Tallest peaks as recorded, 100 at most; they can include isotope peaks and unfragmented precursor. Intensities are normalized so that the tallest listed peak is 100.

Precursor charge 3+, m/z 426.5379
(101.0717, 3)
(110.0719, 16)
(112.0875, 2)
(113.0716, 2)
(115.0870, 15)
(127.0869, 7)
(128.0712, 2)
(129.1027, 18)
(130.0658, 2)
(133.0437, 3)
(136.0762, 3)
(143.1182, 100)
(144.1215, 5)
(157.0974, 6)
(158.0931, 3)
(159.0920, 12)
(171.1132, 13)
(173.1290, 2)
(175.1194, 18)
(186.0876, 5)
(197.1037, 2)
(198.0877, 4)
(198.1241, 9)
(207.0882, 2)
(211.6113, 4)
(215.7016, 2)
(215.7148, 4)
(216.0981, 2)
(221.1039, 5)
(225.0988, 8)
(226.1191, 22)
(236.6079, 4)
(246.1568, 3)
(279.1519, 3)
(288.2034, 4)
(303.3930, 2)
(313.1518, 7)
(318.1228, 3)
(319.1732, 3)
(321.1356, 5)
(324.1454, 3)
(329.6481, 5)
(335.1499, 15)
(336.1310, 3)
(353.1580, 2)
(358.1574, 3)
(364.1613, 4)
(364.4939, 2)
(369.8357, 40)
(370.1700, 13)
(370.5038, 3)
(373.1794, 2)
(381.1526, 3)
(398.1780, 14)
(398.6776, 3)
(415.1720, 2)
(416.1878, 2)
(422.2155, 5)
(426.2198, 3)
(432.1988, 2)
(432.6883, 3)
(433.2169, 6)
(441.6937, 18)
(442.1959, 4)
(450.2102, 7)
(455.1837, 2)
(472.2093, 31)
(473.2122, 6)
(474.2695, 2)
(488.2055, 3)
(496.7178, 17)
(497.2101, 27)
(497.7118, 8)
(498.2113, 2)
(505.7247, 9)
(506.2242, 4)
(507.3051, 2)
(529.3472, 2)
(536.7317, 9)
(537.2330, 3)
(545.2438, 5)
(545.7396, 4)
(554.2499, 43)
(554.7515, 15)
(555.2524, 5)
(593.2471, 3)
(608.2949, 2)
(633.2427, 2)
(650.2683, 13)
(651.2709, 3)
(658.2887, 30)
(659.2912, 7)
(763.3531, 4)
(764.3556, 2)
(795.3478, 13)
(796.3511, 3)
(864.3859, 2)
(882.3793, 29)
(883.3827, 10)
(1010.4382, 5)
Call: GIPQSHWHC[Carbamidomethyl]R, confident, 99%
Mods: carbamidomethylation on C9 | Chemical formula: C55H80N20O14S | Calculated monoisotopic mass: 1276.5884 Da | Mass error: +2.7 ppm | Share of listed intensity explained: 78% | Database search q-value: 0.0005 | From protein: tRNA pseudouridine synthase Pus10 (pus10, A0A8T4H5E1) | Position in protein: 235-244
Fragment assignments: 101.07 imm. Q; 110.07 imm. H; 112.09 imm. R-NH3; 133.04 imm. C(cam); 143.12 a(2); 144.12 a(2) M+1; 158.09 y(1)-NH3; 159.09 imm. W; 171.11 b(2); 175.12 y(1); 197.10 internal-SH-CO; 198.09 internal-QS-H2O; 198.12 internal-PQ-CO; 207.09 internal-SH-H2O; 216.10 internal-QS; 225.10 internal-SH; 226.12 internal-PQ; 236.61 y(3)++; 313.15 internal-PQS; 318.12 y(2)-NH3; 321.14 y(4)-NH3++; 324.15 internal-HW; 329.65 y(4)++; 335.15 y(2); 353.16 internal-QSH; 369.84 y(8)+++; 370.17 y(8)+++ M+1; 370.50 y(8)+++ M+2; 398.18 y(5)++; 398.68 y(5)++ M+1; 432.69 y(6)-H2O++; 441.69 y(6)++; 442.20 y(6)++ M+1; 450.21 internal-PQSH; 455.18 y(3)-NH3; 472.21 y(3); 473.21 y(3) M+1; 496.72 y(7)-H2O++; 497.21 y(7)-NH3++; 497.71 y(7)-NH3++ M+1; 498.21 y(7)-NH3++ M+2; 505.72 y(7)++; 506.22 y(7)++ M+1; 545.24 y(8)-H2O++; 554.25 y(8)++; 554.75 y(8)++ M+1; 555.25 y(8)++ M+2; 658.29 y(4); 659.29 y(4) M+1; 795.35 y(5); 796.35 y(5) M+1; 882.38 y(6); 883.38 y(6) M+1; 1010.44 y(7)

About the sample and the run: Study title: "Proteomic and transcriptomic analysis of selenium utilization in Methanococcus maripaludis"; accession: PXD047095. Species sampled: Methanococcus maripaludis. Recorded for this sample: strain: JJ (DSM 2067); genome: CP026606; material: cells; medium: McSe medium. Enzyme used for proteolysis: trypsin. Fragmentation by HCD; spectra measured on Q Exactive.